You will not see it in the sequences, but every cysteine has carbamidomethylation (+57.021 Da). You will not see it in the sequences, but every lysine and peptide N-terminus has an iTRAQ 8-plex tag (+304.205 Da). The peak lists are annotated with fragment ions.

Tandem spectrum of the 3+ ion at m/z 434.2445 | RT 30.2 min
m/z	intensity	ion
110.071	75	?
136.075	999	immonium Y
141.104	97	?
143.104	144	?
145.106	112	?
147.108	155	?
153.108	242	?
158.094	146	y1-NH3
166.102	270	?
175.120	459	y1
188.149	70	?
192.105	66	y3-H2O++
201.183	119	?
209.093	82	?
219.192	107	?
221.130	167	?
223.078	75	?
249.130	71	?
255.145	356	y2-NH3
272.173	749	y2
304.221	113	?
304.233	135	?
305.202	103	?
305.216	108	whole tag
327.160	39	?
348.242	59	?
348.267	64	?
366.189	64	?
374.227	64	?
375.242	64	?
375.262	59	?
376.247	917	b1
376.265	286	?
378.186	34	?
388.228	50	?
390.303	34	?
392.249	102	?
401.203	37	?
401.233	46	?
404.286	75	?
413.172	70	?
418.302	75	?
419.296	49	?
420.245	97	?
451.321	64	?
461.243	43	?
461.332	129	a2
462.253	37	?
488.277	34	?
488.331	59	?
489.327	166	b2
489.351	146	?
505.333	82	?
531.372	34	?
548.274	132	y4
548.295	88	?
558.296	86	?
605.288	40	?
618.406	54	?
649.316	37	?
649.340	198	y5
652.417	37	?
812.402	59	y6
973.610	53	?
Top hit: ALYTFEPR
Match confidence: 0.99
Formula: C54[13C]7H93N14[15N]O16
Calculated monoisotopic mass: 1299.7130 Da
Error: -1.0 ppm
Share of listed intensity explained: 50%
Bonds covered: 6 of 7
From protein: Osteoclast-stimulating factor 1 (OSTF1, A0ABI7YQL7)
Protein positions: 19-26
Neutral mass: 1299.712 Da

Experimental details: The biological material was derived from Felis catus. Protease used: trypsin. Spectra were acquired on TripleTOF 5600.